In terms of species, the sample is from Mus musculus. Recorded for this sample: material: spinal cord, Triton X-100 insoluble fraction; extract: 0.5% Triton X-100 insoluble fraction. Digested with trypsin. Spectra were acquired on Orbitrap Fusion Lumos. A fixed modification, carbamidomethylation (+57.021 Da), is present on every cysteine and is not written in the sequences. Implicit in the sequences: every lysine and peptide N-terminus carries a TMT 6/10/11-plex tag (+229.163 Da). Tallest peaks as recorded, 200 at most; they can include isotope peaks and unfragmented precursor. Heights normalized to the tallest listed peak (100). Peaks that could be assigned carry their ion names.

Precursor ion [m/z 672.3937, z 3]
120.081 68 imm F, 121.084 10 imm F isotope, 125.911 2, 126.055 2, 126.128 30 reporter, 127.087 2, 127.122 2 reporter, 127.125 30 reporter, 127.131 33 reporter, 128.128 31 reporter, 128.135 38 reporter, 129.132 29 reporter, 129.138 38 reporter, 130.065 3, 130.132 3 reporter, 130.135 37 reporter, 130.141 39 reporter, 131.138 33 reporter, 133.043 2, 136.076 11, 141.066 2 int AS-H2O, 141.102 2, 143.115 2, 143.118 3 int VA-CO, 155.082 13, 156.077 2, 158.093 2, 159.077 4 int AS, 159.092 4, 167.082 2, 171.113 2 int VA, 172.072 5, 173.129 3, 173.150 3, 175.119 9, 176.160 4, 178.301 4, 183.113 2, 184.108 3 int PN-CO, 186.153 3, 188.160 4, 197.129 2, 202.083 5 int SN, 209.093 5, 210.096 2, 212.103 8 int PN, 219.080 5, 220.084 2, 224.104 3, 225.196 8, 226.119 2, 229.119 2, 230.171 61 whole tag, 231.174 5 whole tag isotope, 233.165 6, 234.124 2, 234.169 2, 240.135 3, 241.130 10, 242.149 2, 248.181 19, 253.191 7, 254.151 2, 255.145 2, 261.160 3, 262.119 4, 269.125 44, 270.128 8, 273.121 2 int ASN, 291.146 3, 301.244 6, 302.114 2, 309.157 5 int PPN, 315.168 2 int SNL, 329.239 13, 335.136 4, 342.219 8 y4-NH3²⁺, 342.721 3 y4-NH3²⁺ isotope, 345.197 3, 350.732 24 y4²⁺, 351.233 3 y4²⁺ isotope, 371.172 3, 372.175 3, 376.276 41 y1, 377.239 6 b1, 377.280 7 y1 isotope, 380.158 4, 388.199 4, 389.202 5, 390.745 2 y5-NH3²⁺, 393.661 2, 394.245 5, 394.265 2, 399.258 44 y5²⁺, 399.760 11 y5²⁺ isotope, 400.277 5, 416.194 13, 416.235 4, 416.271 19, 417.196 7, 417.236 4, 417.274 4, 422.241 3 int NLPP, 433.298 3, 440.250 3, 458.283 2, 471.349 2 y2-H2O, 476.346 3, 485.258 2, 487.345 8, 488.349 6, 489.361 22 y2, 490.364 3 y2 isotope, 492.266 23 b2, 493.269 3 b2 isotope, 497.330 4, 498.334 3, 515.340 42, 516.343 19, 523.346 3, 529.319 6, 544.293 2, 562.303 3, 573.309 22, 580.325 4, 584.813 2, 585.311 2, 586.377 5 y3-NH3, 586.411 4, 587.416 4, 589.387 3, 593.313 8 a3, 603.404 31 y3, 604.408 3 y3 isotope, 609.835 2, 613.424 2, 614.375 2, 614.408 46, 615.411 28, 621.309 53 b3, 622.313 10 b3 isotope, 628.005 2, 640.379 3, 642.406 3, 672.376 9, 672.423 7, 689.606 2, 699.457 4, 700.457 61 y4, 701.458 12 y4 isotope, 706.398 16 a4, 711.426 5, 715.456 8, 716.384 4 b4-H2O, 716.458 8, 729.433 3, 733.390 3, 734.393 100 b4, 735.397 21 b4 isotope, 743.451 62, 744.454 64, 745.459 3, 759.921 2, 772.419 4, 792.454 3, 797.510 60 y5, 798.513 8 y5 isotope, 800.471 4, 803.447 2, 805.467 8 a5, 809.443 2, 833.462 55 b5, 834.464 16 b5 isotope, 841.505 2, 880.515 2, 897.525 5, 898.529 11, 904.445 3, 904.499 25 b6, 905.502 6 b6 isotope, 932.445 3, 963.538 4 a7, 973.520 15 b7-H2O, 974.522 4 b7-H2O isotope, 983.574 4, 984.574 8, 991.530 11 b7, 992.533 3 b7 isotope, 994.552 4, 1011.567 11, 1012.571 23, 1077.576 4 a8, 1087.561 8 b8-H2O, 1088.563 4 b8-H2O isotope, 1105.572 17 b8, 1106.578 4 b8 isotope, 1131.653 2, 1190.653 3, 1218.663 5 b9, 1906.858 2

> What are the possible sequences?
FDELVASNLPPNLK [0.99]

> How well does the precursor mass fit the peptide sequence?
The m/z should be 672.3908 in theory, so the error is +4.4 ppm.

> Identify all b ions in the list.
b1, b2, b3, b4, b5, b6, b7, b8 and b9.